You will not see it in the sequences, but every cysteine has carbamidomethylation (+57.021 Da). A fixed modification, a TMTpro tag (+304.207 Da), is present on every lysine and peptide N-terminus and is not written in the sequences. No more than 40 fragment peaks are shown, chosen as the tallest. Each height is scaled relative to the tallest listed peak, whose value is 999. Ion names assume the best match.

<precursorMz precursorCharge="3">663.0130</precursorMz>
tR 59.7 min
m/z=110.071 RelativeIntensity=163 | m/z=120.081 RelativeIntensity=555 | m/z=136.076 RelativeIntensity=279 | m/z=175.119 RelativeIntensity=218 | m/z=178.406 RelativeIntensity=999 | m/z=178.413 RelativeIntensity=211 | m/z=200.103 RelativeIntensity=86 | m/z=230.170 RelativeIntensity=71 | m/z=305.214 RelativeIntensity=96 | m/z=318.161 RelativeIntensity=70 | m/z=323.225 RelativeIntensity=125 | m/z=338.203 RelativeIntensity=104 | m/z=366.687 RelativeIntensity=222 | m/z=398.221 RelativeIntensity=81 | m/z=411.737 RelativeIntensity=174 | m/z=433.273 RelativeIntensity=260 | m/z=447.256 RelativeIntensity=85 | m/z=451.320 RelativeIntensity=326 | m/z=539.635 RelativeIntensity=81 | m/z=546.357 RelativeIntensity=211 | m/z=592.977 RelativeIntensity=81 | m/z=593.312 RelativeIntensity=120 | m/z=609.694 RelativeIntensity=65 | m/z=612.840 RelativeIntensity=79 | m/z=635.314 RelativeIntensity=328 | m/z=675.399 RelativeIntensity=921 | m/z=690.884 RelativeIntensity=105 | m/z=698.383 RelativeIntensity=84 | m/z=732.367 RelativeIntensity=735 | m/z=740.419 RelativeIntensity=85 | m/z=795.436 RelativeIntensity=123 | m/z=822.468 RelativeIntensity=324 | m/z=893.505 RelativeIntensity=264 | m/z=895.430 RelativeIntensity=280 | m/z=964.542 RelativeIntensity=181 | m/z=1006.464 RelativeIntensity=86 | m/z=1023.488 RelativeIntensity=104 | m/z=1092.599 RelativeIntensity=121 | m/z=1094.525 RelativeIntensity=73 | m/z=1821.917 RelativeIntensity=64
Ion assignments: 120.081 immonium F; 136.076 immonium Y; 175.119 y1; 200.103 int AQ; 305.214 intact tag; 318.161 y5^2; 366.687 y6^2; 433.273 b1; 546.357 b2; 635.314 y5; 675.399 b3; 732.367 y6; 822.468 b4; 893.505 b5; 895.430 y7; 964.542 b6; 1006.464 y8-NH3; 1023.488 y8; 1092.599 b7; 1094.525 y9
Possible peptides:
1) QLEFAAQYPPTFDR	almost certain
PTMs: only the fixed ones
Molecular formula: C86[13C]7H136N20[15N]2O26
Error: +0.0 ppm
Matched intensity: 63%
Bonds covered: 10 of 13
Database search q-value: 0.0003
Protein: Pentatricopeptide repeat-containing protein 1, mitochondrial (PTCD1, O75127)
Location: 627-640
Species: Homo sapiens
Measured neutral mass: 1986.017 Da

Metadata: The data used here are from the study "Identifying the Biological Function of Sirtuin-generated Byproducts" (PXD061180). Species sampled: Homo sapiens. Experimental condition: strain: HCT116; material: cell lysate; extract: soluble fraction after 48-58 °C heat gradient; multiplexed treatments: water control, O-acetyl-ADP-ribose, ADP-ribose, nicotinamide, NAD, AMP (1 mM each). The digesting enzyme was trypsin. Fragmentation by HCD; spectra measured on Orbitrap Fusion Lumos.